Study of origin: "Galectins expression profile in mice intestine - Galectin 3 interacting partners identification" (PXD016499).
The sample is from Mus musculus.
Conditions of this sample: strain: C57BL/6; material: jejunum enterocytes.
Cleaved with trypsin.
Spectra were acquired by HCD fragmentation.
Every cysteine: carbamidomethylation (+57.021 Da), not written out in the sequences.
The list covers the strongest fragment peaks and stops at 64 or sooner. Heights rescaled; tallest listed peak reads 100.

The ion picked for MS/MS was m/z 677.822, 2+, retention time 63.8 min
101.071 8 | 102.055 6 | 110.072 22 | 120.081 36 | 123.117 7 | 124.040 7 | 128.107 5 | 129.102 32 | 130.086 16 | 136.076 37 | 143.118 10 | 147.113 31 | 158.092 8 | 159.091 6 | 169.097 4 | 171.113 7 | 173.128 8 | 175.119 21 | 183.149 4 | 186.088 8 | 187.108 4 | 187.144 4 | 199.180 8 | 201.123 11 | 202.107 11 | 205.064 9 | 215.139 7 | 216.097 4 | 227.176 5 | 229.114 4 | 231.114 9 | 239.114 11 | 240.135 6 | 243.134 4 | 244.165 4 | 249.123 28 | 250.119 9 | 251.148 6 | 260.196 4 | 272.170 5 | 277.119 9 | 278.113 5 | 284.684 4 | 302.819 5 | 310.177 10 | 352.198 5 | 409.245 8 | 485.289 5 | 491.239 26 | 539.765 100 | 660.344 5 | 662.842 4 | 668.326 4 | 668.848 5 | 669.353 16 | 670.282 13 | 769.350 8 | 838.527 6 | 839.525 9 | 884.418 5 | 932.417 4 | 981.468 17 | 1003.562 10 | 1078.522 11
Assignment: EFPPCSIDVYK
Est. probability: 0.99
Alternative assignments: nothing close
Formula: C62H91N13O19S
Calculated mass: 1353.6275 Da
Intensity explained: 55%
Bonds covered: 6 of 10
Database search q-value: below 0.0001
Order not shown by the fragments: E1-F2, C5-D8
Assigned peaks:
ion	m/z
a1	102.06
Imm-F	120.08
y1-H2O	129.10
y1-NH3	130.09
Imm-Y	136.08
y1	147.11
int SI-CO	173.13
int SI	201.12
a2	249.12
b2	277.12
y2	310.18
y3	409.25
y8^2	491.24
y9^2	539.77
int PPCSID	670.28
y7	884.42
y8	981.47
y9	1078.52